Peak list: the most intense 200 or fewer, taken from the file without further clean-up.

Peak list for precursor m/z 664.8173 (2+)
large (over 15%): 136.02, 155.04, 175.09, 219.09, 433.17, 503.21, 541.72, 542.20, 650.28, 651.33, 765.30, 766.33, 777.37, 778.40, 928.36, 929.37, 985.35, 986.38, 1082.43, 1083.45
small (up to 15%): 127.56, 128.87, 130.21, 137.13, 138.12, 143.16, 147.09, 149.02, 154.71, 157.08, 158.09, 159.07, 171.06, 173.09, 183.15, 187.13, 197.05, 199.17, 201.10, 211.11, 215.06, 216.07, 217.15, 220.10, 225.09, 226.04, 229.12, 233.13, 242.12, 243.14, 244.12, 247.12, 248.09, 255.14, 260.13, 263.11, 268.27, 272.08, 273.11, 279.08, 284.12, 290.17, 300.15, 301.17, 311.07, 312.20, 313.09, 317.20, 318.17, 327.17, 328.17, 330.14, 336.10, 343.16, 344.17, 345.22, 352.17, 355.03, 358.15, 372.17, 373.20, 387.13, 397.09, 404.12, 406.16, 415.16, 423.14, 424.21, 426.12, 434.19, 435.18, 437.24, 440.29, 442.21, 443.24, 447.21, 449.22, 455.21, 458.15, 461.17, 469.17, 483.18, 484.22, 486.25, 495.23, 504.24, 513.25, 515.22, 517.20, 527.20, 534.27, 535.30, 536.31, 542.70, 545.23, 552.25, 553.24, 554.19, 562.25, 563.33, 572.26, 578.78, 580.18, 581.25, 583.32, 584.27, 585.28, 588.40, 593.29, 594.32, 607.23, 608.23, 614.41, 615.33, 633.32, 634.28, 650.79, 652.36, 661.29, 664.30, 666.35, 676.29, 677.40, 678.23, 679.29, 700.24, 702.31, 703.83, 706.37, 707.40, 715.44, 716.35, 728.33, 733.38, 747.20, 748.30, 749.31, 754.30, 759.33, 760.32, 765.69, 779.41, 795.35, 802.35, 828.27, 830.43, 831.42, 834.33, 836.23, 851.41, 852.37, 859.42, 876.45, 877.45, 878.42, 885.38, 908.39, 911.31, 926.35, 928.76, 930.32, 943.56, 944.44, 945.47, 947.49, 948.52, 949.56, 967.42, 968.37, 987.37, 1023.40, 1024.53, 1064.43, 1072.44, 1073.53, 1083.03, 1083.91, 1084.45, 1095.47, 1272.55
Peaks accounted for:
ion	m/z
immonium Y	136.02
y1+	175.09
a2+	219.09
b2-H2O+	229.12
b2+	247.12
y2+	290.17
a4+	373.20
y3+	404.12
y4+	503.21
y4+ isotope	504.24
y9++	541.72
y5+	650.28
b6-H2O+	661.29
b6+	679.29
y6+	765.30
y7+	928.36
y8-H2O+	967.42
y8+	985.35
y8+ isotope	986.38
y9-H2O+	1064.43
y9+	1082.43
Matches: {"FVPGYDFVNDR": "99%"}
Molecular formula: C62H85N15O18 | Theoretical neutral mass: 1327.6197 Da | Precursor error: +0.3 ppm | Backbone bonds with an ion: 9 of 10 | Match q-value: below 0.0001 | Source protein: Peptidase S8 and S53, subtilisin, kexin, sedolisin (Tery_2196, Q112Z9) | Organism: Trichodesmium erythraeum | Order not fixed by the main ion series: F1-V2

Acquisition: Source species: Trichodesmium erythraeum IMS101. Conditions of this sample: strain: IMS101. The proteins underwent trypsin digestion. Which instrument? Orbitrap Fusion. Fragment tolerance: 0.5 m/z.